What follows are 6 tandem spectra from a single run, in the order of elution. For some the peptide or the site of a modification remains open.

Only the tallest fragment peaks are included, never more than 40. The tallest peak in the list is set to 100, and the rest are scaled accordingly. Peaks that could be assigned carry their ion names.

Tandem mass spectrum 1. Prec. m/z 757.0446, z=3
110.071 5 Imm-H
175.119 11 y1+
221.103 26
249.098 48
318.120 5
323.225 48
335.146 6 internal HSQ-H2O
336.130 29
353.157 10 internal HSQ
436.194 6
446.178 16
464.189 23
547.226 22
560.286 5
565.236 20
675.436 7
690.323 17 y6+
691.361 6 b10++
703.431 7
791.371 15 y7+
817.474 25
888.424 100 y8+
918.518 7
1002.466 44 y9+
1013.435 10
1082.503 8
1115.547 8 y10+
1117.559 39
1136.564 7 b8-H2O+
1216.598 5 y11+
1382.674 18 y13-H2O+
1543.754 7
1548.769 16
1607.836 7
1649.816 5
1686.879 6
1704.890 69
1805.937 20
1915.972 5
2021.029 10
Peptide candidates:
* [+304.2071]-Q[-17.0265]HSQTPSTLNPTMPASER [speculative]
* [+304.2071]-QHSQ[-17.0265]TPSTLNPTMPASER [speculative]
Localization is not certain.
Precursor neutral mass: 2268.112 Da

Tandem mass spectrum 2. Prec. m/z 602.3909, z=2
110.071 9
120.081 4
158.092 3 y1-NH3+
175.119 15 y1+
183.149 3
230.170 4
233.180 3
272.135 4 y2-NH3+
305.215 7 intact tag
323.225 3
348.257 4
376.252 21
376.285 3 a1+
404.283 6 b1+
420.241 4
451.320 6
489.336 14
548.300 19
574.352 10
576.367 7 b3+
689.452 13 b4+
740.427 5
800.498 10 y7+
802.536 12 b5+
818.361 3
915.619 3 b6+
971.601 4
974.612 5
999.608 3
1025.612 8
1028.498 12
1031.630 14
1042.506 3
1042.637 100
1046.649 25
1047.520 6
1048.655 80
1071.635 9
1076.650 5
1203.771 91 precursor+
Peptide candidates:
* [+304.2071]-VATLLLNR [good]
Modified residues: a TMTpro tag on the N-terminus
Formula: C48[13C]7H99N13[15N]2O14
Explained intensity: 31%
Precursor neutral mass: 1202.767 Da
Termini: one end was not made by the enzyme

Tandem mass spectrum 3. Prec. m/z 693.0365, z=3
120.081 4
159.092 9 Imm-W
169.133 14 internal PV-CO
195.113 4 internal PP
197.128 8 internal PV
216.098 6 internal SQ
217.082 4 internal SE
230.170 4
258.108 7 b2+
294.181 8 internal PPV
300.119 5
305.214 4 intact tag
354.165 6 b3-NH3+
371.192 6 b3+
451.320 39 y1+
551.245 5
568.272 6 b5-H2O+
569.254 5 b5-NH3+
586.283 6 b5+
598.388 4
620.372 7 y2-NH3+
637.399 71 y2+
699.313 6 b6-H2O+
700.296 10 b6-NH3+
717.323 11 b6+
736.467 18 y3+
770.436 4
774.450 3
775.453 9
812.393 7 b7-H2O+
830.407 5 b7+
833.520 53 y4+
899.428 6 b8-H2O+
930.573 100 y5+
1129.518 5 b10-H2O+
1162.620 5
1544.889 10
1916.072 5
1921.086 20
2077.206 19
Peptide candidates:
* QELSQMLSETPPVWK[+304.2071] [firm]
Modified residues: a TMTpro tag on K15
Formula: C87[13C]7H150N20[15N]2O28S
Explained intensity: 82%
Precursor neutral mass: 2076.088 Da

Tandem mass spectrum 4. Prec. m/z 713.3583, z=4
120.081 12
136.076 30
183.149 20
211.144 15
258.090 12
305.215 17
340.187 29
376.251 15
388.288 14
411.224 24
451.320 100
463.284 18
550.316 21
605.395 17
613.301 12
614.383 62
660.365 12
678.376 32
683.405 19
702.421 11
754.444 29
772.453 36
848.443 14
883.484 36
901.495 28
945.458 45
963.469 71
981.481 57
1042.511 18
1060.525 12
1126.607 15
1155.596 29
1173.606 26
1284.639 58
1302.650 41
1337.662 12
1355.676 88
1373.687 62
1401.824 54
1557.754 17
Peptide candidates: not identified
Precursor neutral mass: 2849.404 Da

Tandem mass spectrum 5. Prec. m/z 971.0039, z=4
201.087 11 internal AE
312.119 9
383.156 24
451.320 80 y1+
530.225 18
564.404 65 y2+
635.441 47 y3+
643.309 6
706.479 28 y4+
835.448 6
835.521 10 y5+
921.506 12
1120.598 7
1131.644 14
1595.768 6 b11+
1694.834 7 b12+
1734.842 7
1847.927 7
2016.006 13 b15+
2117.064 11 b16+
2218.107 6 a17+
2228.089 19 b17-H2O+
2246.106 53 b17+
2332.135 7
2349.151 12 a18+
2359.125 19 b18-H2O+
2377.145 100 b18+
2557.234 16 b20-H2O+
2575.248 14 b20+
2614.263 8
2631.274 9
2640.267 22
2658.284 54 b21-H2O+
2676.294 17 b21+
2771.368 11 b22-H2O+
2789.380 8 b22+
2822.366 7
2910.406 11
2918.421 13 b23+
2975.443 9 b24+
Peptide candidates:
* [+304.2071]-QAEAFLN[-17.0265]NQEYVLAHTEMPTTLEGAEAAIK[+304.2071] [speculative]
* [+304.2071]-QAEAFLNN[-17.0265]QEYVLAHTEMPTTLEGAEAAIK[+304.2071] [speculative]
* [+304.2071]-Q[-17.0265]AEAFLNNQEYVLAHTEMPTTLEGAEAAIK[+304.2071] [speculative]
* [+304.2071]-QAEAFLNNQ[-17.0265]EYVLAHTEMPTTLEGAEAAIK[+304.2071] [speculative]
Localization is not certain.
Precursor neutral mass: 3879.986 Da

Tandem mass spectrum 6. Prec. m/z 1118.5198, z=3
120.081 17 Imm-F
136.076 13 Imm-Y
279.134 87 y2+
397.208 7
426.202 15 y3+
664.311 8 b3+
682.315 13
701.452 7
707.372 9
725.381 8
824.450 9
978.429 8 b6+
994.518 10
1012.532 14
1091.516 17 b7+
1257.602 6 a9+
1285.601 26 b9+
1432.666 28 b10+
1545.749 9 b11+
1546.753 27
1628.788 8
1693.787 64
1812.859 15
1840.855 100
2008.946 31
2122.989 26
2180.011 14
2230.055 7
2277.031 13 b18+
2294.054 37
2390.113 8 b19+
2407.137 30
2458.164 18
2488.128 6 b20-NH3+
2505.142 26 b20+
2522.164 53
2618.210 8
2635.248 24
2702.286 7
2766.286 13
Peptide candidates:
* [+304.2071]-DEDAENLGHFIMFPANGNIDLM[+15.9949]YFPY [fair]
* [+304.2071]-DEDAENLGHFIM[+15.9949]FPANGNIDLMYFPY [speculative]
Localization is not certain.
Precursor neutral mass: 3352.538 Da

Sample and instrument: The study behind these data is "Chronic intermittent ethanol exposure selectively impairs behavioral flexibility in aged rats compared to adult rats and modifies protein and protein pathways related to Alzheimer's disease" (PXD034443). Material from Rattus norvegicus was analysed. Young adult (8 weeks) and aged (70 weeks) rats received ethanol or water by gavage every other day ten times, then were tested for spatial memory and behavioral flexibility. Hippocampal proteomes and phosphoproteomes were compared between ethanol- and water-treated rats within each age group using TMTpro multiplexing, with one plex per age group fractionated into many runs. The sample: material: hippocampus; time: young adult (8 weeks old at start); tmt mix: ethanol gavage and water gavage rats; fraction: 22. The protease used was trypsin. Data were collected on Q Exactive HF.